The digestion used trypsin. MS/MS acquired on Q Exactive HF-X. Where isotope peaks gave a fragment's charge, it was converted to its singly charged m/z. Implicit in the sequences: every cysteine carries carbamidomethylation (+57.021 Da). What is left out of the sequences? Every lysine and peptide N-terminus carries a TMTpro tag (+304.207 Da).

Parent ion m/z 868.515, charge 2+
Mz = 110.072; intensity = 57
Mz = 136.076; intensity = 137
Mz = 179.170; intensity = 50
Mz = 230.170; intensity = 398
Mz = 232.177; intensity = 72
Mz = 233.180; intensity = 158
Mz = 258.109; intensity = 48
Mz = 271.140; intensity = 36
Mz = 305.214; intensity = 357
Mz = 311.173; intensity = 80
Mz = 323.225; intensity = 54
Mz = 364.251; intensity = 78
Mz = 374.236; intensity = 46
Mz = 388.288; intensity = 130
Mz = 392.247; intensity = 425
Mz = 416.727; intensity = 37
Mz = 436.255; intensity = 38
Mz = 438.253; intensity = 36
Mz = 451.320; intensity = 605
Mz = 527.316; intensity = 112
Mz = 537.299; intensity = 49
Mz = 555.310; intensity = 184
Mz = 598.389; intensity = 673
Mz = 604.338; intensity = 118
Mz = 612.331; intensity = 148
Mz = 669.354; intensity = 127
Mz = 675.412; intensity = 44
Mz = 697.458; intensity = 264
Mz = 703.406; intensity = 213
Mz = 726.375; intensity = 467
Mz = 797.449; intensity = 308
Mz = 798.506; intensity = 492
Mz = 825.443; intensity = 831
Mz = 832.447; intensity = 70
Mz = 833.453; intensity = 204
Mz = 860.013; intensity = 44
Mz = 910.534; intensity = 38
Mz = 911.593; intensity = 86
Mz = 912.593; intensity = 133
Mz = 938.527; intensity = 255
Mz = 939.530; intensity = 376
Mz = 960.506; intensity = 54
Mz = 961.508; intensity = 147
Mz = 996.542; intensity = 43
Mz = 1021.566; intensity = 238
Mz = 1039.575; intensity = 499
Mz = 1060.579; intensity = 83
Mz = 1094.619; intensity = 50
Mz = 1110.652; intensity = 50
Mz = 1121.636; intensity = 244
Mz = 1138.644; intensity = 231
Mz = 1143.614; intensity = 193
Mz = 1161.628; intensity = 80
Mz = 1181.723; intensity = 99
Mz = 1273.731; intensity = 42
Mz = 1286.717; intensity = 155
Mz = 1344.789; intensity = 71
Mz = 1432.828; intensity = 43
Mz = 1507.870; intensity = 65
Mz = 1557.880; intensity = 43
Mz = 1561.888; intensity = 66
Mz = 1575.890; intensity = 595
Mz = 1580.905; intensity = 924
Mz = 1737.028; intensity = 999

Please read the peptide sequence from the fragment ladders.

Since the precursor at m/z 868.515 has charge 2+, its neutral mass is 1735.015 Da.

y ions, from the C-terminus, starting at water plus a proton (19.018):
y1 451.320: +432.302 = K(+304.21)
y2 598.389: +147.069 = F
y3 697.458: +99.069 = V
y4 798.506: +101.048 = T
y5 911.593: +113.087 = L/I
y ion 1181.723: +270.130 = possibly N + R (order not shown)
y ion 1344.789: +163.066 = Y
Intact peptide (MH+) less the final y ion: 391.23 = S with the terminal +304.21

Starting from a proton (1.007), the b series reads from the N-terminus:
b1 392.247: +391.240 = S with the terminal +304.21
b2 555.310: +163.063 = Y
b3 612.331: +57.021 = G
b4 669.354: +57.023 = G
b5 726.375: +57.021 = G
b6 825.443: +99.068 = V
b7 938.527: +113.084 = L/I
b8 1039.575: +101.048 = T
b9 1138.644: +99.069 = V
Last b ion to whole peptide (MH+, less water): 579.37 = possibly F + K(+304.21) (order not shown)

Match = SYGGGVITVFK, mass (calc.) = 1735.017 Da. Note that the steps do not separate L from I.

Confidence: 99%
Peak labels: 825.443 b(6), 598.389 y(2), 451.320 y(1), 1039.575 b(8), 798.506 y(4), 726.375 b(5), 392.247 b(1), 305.214 tag ion, 797.449 a(6), 697.458 y(3), 938.527 b(7), 1021.566 b(8)-H2O, 1138.644 b(9), 555.310 b(2), 612.331 b(3), 136.076 imm(Y), 669.354 b(4), 527.316 a(2), 1181.723 y(9), 911.593 y(5), 364.251 a(1), 1344.789 y(10), 1110.652 a(9), 537.299 b(2)-H2O, 910.534 a(7), 271.140 internal GGGV